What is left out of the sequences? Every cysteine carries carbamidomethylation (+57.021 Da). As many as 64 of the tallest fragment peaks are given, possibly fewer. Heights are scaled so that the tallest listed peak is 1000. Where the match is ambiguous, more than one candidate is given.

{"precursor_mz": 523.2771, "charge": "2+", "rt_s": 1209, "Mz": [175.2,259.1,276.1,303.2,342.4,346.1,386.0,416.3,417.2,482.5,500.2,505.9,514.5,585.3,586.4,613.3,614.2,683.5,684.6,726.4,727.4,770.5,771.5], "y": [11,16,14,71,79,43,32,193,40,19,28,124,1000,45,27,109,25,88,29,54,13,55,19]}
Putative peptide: QM(+15.99)SPGIIQR
P(correct): 99%
Formula: C43H76N14O14S
Calculated mass: 1044.5386 Da
Intensity explained: 90%
Cleavages seen: 5 of 8
Order taken from the database: Q1-M2, P4-I6
What each peak is: y1 (175.2); y2 (303.2); y3 (416.3); y6 (683.5); y6²⁺ (342.4); y7 (770.5); y7²⁺ (386.0); b2 (276.1); b2-NH3 (259.1); b3-NH3 (346.1); b5-NH3 (500.2); b6-NH3 (613.3); b7-NH3 (726.4); precursor-H2O²⁺ (514.5); y3 M+1 (417.2); b6-NH3 M+1 (614.2); y6 M+1 (684.6); b7-NH3 M+1 (727.4); y7 M+1 (771.5)

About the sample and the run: Setup: Orbitrap Fusion ETD, CID. Fragment m/z values are accurate only to about 0.5. These are synthetic peptides, not a digest.